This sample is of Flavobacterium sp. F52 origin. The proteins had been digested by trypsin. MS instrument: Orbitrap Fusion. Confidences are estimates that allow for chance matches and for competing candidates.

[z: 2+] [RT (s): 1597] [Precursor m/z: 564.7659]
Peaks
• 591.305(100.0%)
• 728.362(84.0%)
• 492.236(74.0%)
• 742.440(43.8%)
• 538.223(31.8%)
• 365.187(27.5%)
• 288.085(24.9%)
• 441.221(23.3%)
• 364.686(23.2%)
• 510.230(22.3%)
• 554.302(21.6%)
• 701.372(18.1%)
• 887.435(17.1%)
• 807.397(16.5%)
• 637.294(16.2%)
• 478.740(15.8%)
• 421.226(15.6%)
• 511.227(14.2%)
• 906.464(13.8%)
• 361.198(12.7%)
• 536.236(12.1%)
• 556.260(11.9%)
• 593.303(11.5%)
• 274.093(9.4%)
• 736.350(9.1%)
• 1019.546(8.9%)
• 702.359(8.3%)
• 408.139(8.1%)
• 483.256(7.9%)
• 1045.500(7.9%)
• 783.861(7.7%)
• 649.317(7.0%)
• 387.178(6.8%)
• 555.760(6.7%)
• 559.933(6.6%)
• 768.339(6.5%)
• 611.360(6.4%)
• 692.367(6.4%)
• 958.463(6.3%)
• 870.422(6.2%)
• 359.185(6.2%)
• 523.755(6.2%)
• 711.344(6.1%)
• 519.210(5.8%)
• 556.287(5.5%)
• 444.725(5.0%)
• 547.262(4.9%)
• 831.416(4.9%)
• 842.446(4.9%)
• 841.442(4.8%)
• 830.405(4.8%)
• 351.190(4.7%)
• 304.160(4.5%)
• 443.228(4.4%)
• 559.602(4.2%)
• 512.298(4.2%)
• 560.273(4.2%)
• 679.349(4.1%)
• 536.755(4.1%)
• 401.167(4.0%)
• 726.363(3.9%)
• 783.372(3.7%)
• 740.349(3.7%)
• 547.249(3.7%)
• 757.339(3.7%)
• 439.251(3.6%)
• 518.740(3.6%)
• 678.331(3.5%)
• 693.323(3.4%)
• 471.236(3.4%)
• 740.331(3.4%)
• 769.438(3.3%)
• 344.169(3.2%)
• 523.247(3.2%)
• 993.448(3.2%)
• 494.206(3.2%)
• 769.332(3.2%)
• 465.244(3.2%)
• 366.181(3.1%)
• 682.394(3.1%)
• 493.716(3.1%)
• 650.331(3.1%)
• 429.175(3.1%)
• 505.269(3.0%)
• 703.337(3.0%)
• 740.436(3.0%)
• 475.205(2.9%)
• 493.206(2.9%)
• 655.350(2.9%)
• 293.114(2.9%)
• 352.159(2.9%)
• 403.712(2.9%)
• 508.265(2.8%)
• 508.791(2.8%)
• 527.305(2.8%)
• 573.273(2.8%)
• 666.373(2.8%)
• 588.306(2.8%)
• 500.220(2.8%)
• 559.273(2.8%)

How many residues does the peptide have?
It has 9 residues.

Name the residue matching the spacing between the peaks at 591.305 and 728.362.
Measured gap 137.057 versus residue mass 137.059: a match to histidine (H).

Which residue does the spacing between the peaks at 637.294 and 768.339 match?
The match is methionine (M): gap 131.045, residue mass 131.040.

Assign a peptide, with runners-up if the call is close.
1) GDDLHVMWR | 99%

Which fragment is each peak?
591.305 [y4], 728.362 [y5], 492.236 [y3], 538.223 [b5], 288.085 [b3], 364.686 [y5++], 510.230 [a5], 637.294 [b6], 478.740 [y7++], 421.226 [y6++], 361.198 [y2], 556.260 [precursor-NH3++], 555.760 [precursor-H2O++], 768.339 [b7], 711.344 [y5-NH3], 842.446 [y6 isotope], 841.442 [y6], 401.167 [b4], 344.169 [y2-NH3], 465.244 [int(DLHV)], 475.205 [y3-NH3]
Likely also present: KYEDISAGEFLHER [z=3] - 304.160 [y2], 441.221 [y3], 536.236 [b4], 554.302 [y4], 649.317 [b5], 701.372 [y5], 736.350 [b6], 887.435 [y7], 993.448 [b9], 1045.500 [y9]